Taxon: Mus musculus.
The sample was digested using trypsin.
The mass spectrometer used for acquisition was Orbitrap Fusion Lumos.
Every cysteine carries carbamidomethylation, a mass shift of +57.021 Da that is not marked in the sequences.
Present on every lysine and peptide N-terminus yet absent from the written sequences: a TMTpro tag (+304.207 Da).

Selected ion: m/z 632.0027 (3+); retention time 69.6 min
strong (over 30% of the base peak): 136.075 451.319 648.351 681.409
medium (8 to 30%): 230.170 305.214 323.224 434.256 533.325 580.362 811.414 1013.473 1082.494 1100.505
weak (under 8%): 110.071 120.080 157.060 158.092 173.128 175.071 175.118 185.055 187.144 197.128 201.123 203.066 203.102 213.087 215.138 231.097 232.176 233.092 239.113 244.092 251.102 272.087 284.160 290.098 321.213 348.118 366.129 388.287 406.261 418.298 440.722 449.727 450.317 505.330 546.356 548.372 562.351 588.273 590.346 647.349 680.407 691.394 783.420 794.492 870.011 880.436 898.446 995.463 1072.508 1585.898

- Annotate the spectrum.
  451.319 (y1) | 580.362 (y2) | 681.409 (y3) | 794.492 (y4) | 434.256 (b1) | 533.325 (b2) | 648.351 (b3) | 811.414 (b4) | 898.446 (b5) | 1013.473 (b6) | 1100.505 (b7) | 562.351 (y2-H2O) | 880.436 (b5-H2O) | 995.463 (b6-H2O) | 1082.494 (b7-H2O) | 406.261 (a1) | 505.330 (a2) | 783.420 (a4) | 1072.508 (a7) | 173.128 (internal SL-CO) | 175.071 (internal SD-CO) | 185.055 (internal SD-H2O) | 187.144 (internal LT-CO) | 197.128 (internal LT-H2O) | 201.123 (internal SL) | 203.066 (internal SD) | 203.102 (internal TE-CO) | 213.087 (internal TE-H2O) | 215.138 (internal LT) | 231.097 (internal TE) | 233.092 (internal YS-H2O) | 251.102 (internal YS) | 272.087 (internal SDS-H2O) | 290.098 (internal SDS) | 348.118 (internal DYS-H2O) | 366.129 (internal DYS) | 136.075 (Y immonium) | 305.214 (cleaved tag)

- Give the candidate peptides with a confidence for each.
  EVDYSDSLTEK
Confidence in the match: 99%

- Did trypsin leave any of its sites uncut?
  Zero missed sites.

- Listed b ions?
  b1, b2, b3, b4, b5, b6 and b7.

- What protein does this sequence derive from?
  SWI/SNF-related matrix-associated actin-dependent regulator of chromatin subfamily A member 4 (Smarca4, Q3TKT4), residues 1343 to 1353.